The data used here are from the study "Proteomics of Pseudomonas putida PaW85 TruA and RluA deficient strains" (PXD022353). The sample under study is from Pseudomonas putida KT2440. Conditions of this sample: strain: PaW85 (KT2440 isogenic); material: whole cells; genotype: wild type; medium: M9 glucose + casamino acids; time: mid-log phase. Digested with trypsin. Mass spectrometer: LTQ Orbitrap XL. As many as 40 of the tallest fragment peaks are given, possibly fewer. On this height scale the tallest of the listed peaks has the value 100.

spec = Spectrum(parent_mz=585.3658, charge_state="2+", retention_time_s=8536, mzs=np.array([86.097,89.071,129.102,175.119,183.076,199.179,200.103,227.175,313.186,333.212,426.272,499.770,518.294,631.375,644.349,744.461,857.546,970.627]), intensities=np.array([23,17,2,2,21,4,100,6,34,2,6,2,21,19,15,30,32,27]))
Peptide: AQIILLGQSVK, probability 99%
PTMs: none; Calculated mass: 1168.7180 Da; Species: Pseudomonas putida; Measured neutral mass: 1168.717 Da
Assigned peaks: 200.103 b2+ | 313.186 b3+ | 857.546 y8+ | 744.461 y7+ | 970.627 y9+ | 86.097 immonium L/I | 518.294 y5+ | 183.076 b2-NH3+ | 631.375 y6+ | 227.175 internal-II | 426.272 b4+ | 199.179 internal-II-CO | 333.212 y3+ | 129.102 y1-H2O+